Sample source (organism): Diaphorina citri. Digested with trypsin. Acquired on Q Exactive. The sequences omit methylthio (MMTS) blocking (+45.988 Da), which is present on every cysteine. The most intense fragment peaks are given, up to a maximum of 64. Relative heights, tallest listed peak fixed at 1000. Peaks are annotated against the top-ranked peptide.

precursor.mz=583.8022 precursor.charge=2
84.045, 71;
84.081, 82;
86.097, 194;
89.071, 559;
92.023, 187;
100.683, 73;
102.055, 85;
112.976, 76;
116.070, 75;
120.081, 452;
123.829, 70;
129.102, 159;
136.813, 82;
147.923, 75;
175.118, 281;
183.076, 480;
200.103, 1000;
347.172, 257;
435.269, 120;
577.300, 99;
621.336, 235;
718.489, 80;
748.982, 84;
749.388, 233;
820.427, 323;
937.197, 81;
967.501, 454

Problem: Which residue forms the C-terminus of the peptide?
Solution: R, arginine.

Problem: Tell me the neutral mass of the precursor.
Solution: With 1.00728 as the proton mass, (m/z − 1.00728) × 2 = 1165.590 Da.

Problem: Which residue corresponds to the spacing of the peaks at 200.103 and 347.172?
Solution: A difference of 147.069 is observed; it matches phenylalanine (F), residue mass 147.068.

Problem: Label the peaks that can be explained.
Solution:
200.103 b2
183.076 b2-NH3
967.501 y8
120.081 F immonium
820.427 y7
175.118 y1
347.172 b3
621.336 y5
749.388 y6
86.097 L/I immonium
435.269 y3
102.055 E immonium
84.045 E-H2O immonium

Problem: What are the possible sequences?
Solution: AQFAQGEFLR
Reliability: 0.99
Alternatives: none

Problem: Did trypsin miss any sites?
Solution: Missed sites: 0.

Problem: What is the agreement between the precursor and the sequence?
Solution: Against the calculated m/z of 583.8013, the error is +1.6 ppm.